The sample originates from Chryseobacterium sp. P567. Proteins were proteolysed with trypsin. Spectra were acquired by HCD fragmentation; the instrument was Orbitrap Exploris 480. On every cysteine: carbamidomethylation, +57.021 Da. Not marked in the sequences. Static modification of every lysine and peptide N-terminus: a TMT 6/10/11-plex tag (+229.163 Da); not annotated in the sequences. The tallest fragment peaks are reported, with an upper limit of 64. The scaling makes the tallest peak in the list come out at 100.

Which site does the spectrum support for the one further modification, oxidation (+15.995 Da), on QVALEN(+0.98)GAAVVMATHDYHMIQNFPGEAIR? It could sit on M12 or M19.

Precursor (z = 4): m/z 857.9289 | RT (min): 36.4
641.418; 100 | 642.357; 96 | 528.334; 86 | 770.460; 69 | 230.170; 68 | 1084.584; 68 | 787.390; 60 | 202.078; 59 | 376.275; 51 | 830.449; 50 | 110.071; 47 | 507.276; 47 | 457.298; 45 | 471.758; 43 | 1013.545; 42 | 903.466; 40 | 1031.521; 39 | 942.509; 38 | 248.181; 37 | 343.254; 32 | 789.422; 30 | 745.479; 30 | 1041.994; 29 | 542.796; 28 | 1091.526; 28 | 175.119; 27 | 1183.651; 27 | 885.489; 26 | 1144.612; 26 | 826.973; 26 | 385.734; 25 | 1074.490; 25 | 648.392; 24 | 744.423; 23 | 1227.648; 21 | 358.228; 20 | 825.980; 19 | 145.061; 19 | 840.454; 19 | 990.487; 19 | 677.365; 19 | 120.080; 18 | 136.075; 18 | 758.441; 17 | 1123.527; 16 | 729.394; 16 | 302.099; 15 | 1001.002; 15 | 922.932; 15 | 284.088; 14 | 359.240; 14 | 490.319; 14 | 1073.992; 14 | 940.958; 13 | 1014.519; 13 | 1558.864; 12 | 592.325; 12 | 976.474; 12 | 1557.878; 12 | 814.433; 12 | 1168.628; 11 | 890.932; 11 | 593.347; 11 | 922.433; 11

The site turns out to be M19: QVALEN(+0.98)GAAVVMATHDYHM(+15.99)IQNFPGEAIR. The ion evidence from y15++ at 922.433 and b17++ at 1001.002 matches a modified M19 and not a modification on M12.

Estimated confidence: very likely
Assignments: 110.071 [immonium H]; 120.080 [immonium F]; 136.075 [immonium Y]; 175.119 [y1+]; 230.170 [whole tag]; 284.088 [internal EN(+0.98)G-H2O]; 302.099 [internal EN(+0.98)G]; 358.228 [b1+]; 359.240 [y3+]; 457.298 [b2+]; 528.334 [b3+]; 641.418 [b4+]; 642.357 [y6+]; 770.460 [b5+]; 787.390 [y13-H2O++]; 789.422 [y7+]; 885.489 [b6+]; 903.466 [y8+]; 922.433 [y15++]; 922.932 [y15++ 13C]; 942.509 [b7+]; 1001.002 [b17++]; 1013.545 [b8+]; 1031.521 [y9+]; 1041.994 [y18-CH4SO++]; 1073.992 [y18++]; 1074.490 [y18++ 13C]; 1084.584 [b9+]; 1091.526 [y19-CH4SO++]; 1123.527 [y19++]; 1144.612 [y10+]; 1183.651 [b10+]; 1227.648 [y11-CH4SO+]